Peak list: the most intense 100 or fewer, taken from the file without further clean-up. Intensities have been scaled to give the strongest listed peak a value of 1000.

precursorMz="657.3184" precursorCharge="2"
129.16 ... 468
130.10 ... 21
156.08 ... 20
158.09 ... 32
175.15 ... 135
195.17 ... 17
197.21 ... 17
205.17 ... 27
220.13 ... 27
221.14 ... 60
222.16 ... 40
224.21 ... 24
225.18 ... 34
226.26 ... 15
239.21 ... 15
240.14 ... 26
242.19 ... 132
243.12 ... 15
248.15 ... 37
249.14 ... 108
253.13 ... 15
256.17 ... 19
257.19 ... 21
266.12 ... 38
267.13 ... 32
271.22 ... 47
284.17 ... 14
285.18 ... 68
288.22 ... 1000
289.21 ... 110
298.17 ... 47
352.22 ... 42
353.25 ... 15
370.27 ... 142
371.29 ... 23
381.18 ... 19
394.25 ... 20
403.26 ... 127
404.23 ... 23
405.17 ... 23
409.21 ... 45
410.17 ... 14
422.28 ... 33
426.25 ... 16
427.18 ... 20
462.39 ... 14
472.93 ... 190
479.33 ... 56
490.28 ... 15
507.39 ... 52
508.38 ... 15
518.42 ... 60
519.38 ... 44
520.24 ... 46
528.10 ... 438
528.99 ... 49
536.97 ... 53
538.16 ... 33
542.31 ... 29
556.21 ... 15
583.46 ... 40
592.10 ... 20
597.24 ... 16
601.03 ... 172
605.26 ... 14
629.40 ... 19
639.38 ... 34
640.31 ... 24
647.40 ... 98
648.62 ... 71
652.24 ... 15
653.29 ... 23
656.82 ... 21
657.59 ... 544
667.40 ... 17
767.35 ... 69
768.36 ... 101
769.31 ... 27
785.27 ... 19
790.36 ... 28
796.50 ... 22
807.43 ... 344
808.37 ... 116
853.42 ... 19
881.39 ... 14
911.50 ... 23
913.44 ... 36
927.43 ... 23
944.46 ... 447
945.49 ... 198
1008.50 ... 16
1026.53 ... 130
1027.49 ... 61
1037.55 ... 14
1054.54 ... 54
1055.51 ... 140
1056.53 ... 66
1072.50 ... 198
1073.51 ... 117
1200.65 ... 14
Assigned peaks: y2 at 288.22; y7 at 944.46; y6 at 807.43; y8 at 1072.50; y7 isotope at 945.49; y7++ at 472.93; y9++ at 601.03; b3 at 370.27; y8-NH3 at 1055.51; y1 at 175.15; b2 at 242.19; b8 at 1026.53; y3 at 403.26; y8 isotope at 1073.51; y6 isotope at 808.37; a6 at 768.36; y5 at 647.40; y8-NH3 isotope at 1056.53; b8 isotope at 1027.49; y4 at 518.42; a4 at 479.33; y8-H2O at 1054.54; b4 at 507.39; y2-NH3 at 271.22; b3-H2O at 352.22; b2-NH3 at 225.18; a5 at 639.38; y1-NH3 at 158.09; y6-NH3 at 790.36; b2-H2O at 224.21; b3 isotope at 371.29; y7-NH3 at 927.43; b7 at 911.50; b6 at 796.50; b5 at 667.40; b4 isotope at 508.38
What it could be:
1. LKQHC[Carbamidomethyl]EDDLR (almost certain, 99%)
Modified residues: carbamidomethylation on C5
Monoisotopic mass: 1312.6194 Da
Precursor mass error: +2.2 ppm
Intensity explained: 58%
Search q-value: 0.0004
Residues the ladder does not order: none

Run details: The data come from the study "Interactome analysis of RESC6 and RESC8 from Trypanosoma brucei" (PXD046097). Sample source (organism): Trypanosoma brucei. Sample details: strain: procyclic form 29-13; material: mitochondrial extract; extract: streptavidin pulldown of biotinylated proteins; genotype: parental (no TurboID). Protein digestion was performed with trypsin. Instrument used: Orbitrap Fusion Lumos. Fragmentation used: HCD. Low-resolution MS/MS; allow 0.5 m/z on fragment masses.